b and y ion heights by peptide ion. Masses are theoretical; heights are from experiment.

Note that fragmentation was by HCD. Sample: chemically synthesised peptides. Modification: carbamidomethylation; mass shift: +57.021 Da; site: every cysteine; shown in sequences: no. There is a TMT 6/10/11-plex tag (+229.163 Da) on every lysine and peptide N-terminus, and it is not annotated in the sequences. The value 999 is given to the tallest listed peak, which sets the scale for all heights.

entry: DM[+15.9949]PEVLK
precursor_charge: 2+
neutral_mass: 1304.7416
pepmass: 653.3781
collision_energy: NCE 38
mz: [345.197, 376.276, 407.765, 481.283, 489.360, 492.233, 588.428, 717.471, 718.328, 814.524, 817.396, 930.480, 961.559]
intensity: [999, 669, 20, 20, 400, 230, 260, 50, 60, 460, 60, 40, 40]
ann: ["b1", "y1", "y5 2+", "y6 2+", "y2", "b2", "y3", "y4", "b4", "y5", "b5", "b6", "y6"]

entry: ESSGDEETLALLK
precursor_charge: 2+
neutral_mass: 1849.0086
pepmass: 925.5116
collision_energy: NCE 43
mz: [359.213, 376.276, 444.310, 446.245, 489.360, 533.277, 590.298, 602.444, 673.481, 705.325, 786.565, 834.368, 887.613, 963.410, 1016.655, 1064.458, 1145.698, 1177.542, 1248.579, 1361.663, 1491.810]
intensity: [749, 999, 20, 330, 490, 160, 120, 240, 220, 789, 70, 280, 50, 330, 10, 250, 20, 140, 140, 40, 10]
ann: ["b1", "y1", "y6 2+", "b2", "y2", "b3", "b4", "y3", "y4", "b5", "y5", "b6", "y6", "b7", "y7", "b8", "y8", "b9", "b10", "b11", "y12"]

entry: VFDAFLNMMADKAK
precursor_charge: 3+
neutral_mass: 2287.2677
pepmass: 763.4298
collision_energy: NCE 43
mz: [329.239, 376.276, 402.789, 447.313, 460.302, 476.307, 495.821, 561.341, 591.334, 626.862, 662.371, 683.883, 740.425, 804.571, 809.440, 813.959, 849.478, 919.598, 921.488, 922.524, 980.525, 990.635, 1036.567, 1121.675, 1167.607, 1252.716, 1298.647, 1366.759, 1479.843, 1484.712]
intensity: [769, 490, 759, 330, 70, 190, 100, 60, 999, 50, 539, 50, 50, 200, 519, 30, 50, 90, 30, 170, 30, 100, 170, 80, 50, 40, 20, 50, 20, 20]
ann: ["b1", "y1", "y3 2+", "y2", "y4 2+", "b2", "y5 2+", "y6 2+", "b3", "y7 2+", "b4", "y8 2+", "y9 2+", "y3", "b5", "y10 2+", "y11 2+", "y4", "b12 2+", "b6", "y13 2+", "y5", "b7", "y6", "b8", "y7", "b9", "y8", "y9", "b11"]

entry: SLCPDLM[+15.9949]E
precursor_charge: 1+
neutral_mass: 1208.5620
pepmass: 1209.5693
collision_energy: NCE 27
mz: [317.202, 430.286, 590.317, 620.260, 780.290, 802.397, 893.374, 915.481, 1062.516]
intensity: [60, 200, 939, 240, 130, 999, 40, 549, 280]
ann: ["b1", "b2", "b3", "y5", "y6", "b5", "y7", "b6", "b7"]

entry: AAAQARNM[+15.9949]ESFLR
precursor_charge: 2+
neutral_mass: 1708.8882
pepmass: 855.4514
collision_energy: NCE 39
mz: [175.119, 288.203, 301.207, 372.244, 399.743, 435.271, 443.282, 456.764, 522.303, 530.282, 571.340, 638.319, 642.377, 651.346, 711.854, 798.478]
intensity: [999, 80, 350, 290, 30, 120, 240, 40, 529, 90, 260, 20, 150, 140, 20, 140]
ann: ["y1", "y2", "b1", "b2", "b6 2+", "y3", "b3", "b7 2+", "y4", "b8 2+", "b4", "b10 2+", "b5", "y5", "b11 2+", "b6"]